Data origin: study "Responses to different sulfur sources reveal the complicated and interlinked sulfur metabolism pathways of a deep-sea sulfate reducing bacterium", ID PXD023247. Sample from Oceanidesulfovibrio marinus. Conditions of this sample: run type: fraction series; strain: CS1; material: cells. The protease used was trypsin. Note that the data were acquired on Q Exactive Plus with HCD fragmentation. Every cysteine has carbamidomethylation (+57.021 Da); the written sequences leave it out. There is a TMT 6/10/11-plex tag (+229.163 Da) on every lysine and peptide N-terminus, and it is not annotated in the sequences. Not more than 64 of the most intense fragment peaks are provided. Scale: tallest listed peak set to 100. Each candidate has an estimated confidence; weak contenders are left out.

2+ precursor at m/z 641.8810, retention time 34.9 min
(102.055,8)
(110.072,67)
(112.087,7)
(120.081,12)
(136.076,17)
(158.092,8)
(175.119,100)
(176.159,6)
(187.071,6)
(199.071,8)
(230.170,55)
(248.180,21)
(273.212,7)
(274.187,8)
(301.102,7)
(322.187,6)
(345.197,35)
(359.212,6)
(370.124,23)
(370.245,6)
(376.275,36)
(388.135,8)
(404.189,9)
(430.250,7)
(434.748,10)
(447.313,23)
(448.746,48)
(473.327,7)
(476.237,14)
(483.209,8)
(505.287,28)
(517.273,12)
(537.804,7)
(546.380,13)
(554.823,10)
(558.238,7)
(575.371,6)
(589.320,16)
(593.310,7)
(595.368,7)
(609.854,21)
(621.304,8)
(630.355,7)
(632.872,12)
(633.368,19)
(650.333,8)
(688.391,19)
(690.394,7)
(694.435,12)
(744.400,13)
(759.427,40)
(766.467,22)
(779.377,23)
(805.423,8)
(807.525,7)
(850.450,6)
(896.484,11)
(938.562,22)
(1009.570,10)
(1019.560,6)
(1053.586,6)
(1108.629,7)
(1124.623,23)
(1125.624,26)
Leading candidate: DMLVAHLVR 99%
Molecular formula: C54[13C]4H100N15[15N]O14S
Monoisotopic mass: 1281.7430 Da
Mass error: +3.5 ppm
Matched intensity: 55%
Bonds covered: 8 of 8
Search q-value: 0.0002
Species: Oceanidesulfovibrio marinus
Peaks accounted for: 175.119 -> y(1); 110.072 -> Imm-H; 230.170 -> tag ion; 448.746 -> b(6)^2; 759.427 -> b(5); 345.197 -> b(1); 505.287 -> b(7)^2; 938.562 -> y(8); 688.391 -> b(4); 633.368 -> p-17^2; 589.320 -> b(3); 476.237 -> b(2); 632.872 -> p-18^2; 694.435 -> y(6); 896.484 -> b(6); 554.823 -> b(8)^2; 1009.570 -> b(7); 158.092 -> y(1)-17; 274.187 -> y(2); 595.368 -> y(5); 1108.629 -> b(8); 807.525 -> y(7); 112.087 -> Imm-R-17; 370.245 -> y(3)-17; 322.187 -> AHL internal